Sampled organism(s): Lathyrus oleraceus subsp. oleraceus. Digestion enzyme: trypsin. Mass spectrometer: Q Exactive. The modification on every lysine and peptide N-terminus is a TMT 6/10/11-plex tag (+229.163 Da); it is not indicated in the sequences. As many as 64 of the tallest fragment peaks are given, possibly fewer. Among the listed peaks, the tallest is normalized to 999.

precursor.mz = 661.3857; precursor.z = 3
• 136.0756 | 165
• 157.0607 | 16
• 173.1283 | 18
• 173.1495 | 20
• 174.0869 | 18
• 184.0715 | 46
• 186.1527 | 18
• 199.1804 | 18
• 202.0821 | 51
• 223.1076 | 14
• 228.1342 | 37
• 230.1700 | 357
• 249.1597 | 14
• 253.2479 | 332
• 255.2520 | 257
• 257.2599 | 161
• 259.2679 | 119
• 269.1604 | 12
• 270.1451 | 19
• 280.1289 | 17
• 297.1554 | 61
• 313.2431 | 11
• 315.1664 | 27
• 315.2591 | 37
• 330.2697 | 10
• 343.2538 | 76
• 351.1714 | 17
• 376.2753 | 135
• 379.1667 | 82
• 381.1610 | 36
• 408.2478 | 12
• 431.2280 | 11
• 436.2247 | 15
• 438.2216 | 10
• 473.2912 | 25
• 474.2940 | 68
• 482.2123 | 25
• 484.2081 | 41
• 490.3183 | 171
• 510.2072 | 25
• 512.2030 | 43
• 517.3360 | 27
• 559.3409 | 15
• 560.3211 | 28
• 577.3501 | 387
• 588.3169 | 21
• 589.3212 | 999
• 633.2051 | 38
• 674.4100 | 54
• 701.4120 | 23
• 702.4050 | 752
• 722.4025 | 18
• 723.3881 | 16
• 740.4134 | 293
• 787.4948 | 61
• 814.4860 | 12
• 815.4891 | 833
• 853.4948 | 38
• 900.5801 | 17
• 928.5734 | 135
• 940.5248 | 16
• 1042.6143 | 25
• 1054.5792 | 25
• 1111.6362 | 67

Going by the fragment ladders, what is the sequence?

Precursor m/z = 661.3857, charge = 3+, neutral mass = 1981.135 Da.

The y-ion series, read from the C-terminus, with a start of 19.018 (water plus a proton):
y1 376.2753: +357.2575 = K(+229.16)
y2 490.3183: +114.0430 = N
y3 577.3501: +87.0318 = S
y4 740.4134: +163.0633 = Y
y5 853.4948: +113.0814 = L/I
y6 940.5248: +87.0300 = S
y7 1054.5792: +114.0544 = N
What remains between the final y ion and the whole peptide (MH+)? 927.56 = residues left unassigned

b series, read from the N-terminus, beginning at a proton (1.007):
b1 343.2538: +342.2465 = L/I with the terminal +229.16
b2 474.2940: +131.0402 = M
b3 589.3212: +115.0272 = D
b4 702.4050: +113.0838 = L/I
b5 815.4891: +113.0841 = L/I
b6 928.5734: +113.0843 = L/I
b7 1042.6143: +114.0409 = N

The matching sequence is LMDILINSLYSNK, which has a calculated mass of 1981.132 Da. The mass differences alone cannot distinguish L from I.

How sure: 99%
Peak labels: b3 589.3212, b5 815.4891, b4 702.4050, y3 577.3501, intact tag 230.1700, y4 740.4134, y2 490.3183, imm. Y 136.0756, b6 928.5734, y1 376.2753, b1 343.2538, b2 474.2940, b8-H2O 1111.6362, INS-H2O internal 297.1554, a5 787.4948, a4 674.4100, NS internal 202.0821, NS-H2O internal 184.0715, y5 853.4948, a1 315.2591, IN internal 228.1342, y3-NH3 560.3211, INS internal 315.1664, y2-NH3 473.2912, y7 1054.5792, b7 1042.6143, y4-H2O 722.4025, NS-CO internal 174.0869, a6 900.5801, y6 940.5248, y4-NH3 723.3881, y3-H2O 559.3409